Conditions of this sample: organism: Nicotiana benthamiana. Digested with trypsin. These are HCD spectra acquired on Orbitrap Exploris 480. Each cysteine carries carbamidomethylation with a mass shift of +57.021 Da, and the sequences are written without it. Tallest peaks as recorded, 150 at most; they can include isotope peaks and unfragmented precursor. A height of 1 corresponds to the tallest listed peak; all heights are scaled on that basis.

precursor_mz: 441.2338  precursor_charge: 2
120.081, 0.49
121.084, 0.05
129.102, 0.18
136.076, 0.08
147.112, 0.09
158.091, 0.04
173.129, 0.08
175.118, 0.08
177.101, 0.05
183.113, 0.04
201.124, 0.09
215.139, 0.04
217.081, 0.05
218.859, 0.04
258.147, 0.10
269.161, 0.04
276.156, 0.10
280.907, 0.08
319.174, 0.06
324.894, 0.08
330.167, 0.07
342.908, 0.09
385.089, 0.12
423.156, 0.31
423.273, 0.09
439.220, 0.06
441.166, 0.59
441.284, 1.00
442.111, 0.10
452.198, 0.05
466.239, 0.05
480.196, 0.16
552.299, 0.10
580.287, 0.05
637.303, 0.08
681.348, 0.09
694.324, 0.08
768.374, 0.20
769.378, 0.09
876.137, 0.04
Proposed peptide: LSELYEK
Probability: 0.98
Competing matches: none close
Formula: C40H64N8O14
Calculated mass: 880.4542 Da
Error: -1.3 ppm
Share of listed intensity explained: 26%
Bonds covered: 6 of 6
Measured neutral mass: 880.453 Da
Residues whose order the peaks leave open: none
Peak identities:
- 147.11: y1
- 276.16: y2
- 439.22: y3
- 552.30: y4
- 681.35: y5
- 768.37: y6
- 201.12: b2
- 330.17: b3
- 129.10: y1-H2O
- 258.15: y2-H2O
- 183.11: b2-H2O
- 173.13: a2
- 136.08: Y immonium
- 769.38: y6 isotope